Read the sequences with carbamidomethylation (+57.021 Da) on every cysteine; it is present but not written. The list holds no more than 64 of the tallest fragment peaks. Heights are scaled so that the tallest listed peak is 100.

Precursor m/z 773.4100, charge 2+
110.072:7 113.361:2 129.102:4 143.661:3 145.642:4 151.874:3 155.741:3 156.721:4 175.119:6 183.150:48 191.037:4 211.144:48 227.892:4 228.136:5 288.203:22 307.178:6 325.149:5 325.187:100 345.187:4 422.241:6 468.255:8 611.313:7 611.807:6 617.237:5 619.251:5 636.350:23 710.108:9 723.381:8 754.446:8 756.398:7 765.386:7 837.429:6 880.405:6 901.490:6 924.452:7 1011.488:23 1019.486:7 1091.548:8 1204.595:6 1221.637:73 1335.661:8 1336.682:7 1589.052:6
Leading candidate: PLNPISSNSPAHQAL
Probability: 0.99
Chemical formula: C67H108N20O22 | Calculated monoisotopic mass: 1544.7947 Da | Mass error: +6.9 ppm | Share of listed intensity explained: 71% | From protein: Nuclear receptor coactivator 2 (NCOA2, Q15596) | Position in protein: 394-408 | Precursor neutral mass: 1544.805 Da
Fragment assignments: 325.187 (b3), 1221.637 (y12), 183.150 (a2), 211.144 (b2), 1011.488 (y10), 636.350 (y6), 723.381 (y7), 1335.661 (y13), 468.255 (y4), 924.452 (y9), 611.313 (y12^2), 110.072 (Imm-H), 307.178 (b3-H2O), 837.429 (y8), 1204.595 (y12-NH3), 422.241 (b4), 228.136 (internal-LN)

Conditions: The biological material was derived from Homo sapiens. Dissociation method: HCD.